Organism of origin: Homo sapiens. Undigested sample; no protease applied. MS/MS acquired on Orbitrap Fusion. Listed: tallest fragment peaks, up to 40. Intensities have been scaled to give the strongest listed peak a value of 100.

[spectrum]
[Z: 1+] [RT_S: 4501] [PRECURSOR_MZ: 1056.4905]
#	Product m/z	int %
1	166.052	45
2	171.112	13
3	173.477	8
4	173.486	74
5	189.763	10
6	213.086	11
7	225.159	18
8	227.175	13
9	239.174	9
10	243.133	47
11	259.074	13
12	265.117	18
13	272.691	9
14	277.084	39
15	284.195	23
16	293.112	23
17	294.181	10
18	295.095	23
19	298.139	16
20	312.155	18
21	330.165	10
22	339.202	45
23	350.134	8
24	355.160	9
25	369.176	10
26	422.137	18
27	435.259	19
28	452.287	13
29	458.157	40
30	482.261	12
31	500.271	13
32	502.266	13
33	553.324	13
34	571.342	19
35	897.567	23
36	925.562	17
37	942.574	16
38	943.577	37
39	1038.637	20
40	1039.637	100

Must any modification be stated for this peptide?
Yes. The peptide carries the following: oxidation on M9.

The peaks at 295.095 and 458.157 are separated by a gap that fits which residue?
For a gap of 163.062, the match is tyrosine (Y), with residue mass 163.063.

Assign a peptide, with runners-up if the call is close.
GLLESVYEM(+15.99)
Match probability: 99%

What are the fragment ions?
ion	m/z
y1+	166.052
y3+	458.157
y2-H2O+	277.084
b3+	284.195
y2+	295.095
b2+	171.112
b5+	500.271
b5-H2O+	482.261

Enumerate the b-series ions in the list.
b2, b3 and b5.

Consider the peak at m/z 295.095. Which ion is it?
It is y2+ at m/z 295.095: the last 2 residues (EM), charge 1+.

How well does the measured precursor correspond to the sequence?
The calculated m/z equals 1056.4918; accordingly, the error equals -1.2 ppm.

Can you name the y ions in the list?
y1, y2 and y3.